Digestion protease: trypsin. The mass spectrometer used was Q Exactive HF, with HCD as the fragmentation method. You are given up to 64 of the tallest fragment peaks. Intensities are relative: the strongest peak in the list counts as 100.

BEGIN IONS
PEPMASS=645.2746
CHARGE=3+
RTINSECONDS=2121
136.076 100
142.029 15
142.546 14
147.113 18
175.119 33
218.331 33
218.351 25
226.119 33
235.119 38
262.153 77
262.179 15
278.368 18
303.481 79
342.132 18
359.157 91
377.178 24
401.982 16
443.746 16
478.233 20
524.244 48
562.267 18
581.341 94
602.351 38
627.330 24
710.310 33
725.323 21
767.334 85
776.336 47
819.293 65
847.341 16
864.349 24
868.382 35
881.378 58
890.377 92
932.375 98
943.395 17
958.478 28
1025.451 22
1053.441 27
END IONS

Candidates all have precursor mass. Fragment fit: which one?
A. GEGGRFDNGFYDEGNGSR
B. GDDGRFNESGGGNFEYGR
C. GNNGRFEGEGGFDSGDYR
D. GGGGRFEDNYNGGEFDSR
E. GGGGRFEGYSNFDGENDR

D
The b and y ion matches total 3 for A, 3 for B, 1 for C, 10 for D and 3 for E.

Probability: 99%
Fragment annotation:
- 136.08: Y immonium
- 890.38: b9
- 767.33: y7
- 262.15: y2
- 881.38: y8
- 524.24: y4
- 776.34: b8
- 710.31: y6
- 175.12: y1
- 1053.44: b10
- 864.35: y8-NH3
- 377.18: y3
- 1025.45: a10